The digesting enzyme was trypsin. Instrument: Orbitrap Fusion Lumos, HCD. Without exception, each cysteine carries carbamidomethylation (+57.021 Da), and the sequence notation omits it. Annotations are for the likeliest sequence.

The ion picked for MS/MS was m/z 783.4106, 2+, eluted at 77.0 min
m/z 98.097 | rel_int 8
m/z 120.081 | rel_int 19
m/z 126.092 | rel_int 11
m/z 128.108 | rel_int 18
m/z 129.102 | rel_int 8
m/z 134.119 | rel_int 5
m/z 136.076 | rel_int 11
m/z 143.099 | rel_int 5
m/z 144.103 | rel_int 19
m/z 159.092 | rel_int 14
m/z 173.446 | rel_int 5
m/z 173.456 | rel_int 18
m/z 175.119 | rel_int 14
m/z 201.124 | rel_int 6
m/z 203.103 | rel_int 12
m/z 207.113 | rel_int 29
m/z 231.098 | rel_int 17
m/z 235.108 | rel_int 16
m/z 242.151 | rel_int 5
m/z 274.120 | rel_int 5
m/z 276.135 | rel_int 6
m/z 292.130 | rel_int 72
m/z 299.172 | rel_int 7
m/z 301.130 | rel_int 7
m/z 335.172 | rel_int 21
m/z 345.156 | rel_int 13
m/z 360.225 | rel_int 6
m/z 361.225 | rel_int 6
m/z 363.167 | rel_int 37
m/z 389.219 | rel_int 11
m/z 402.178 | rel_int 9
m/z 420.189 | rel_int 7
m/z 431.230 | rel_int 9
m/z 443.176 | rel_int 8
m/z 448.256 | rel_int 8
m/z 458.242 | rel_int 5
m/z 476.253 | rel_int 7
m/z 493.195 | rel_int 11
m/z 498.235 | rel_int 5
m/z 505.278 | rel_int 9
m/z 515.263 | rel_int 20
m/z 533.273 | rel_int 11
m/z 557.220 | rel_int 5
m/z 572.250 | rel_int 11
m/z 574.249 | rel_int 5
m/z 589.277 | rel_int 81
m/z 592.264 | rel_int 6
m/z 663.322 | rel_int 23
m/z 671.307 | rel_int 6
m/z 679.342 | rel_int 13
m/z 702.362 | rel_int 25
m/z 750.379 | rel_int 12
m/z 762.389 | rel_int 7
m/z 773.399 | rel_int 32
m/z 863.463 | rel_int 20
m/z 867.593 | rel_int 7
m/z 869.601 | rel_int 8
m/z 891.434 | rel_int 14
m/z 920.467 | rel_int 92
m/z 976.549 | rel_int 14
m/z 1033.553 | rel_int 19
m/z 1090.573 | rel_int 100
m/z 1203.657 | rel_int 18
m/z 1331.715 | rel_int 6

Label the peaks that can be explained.
y1 175.119
y5 589.277
y6 702.362
y7 773.399
y8 920.467
y9 1033.553
y10 1090.573
y13 1331.715
b2 235.108
b3 292.130
b4 363.167
b5 476.253
b6 533.273
y5-NH3 572.250
b3-H2O 274.120
b4-H2O 345.156
b5-H2O 458.242
b6-H2O 515.263
a2 207.113
a4 335.172
a5 448.256
a6 505.278
GAI internal 242.151
FGA internal 276.135
GAIG internal 299.172
FGAI internal 389.219
imm. F 120.081

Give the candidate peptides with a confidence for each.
{"SFGAIGIFAIPEMGR": "99%"}

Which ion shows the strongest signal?
Identity of m/z 1090.573: y10 - the last 10 residues (GIFAIPEMGR), charge 1+.

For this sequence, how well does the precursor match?
Computed m/z 783.4109, giving -0.3 ppm error.

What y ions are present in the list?
y1, y5, y6, y7, y8, y9, y10 and y13.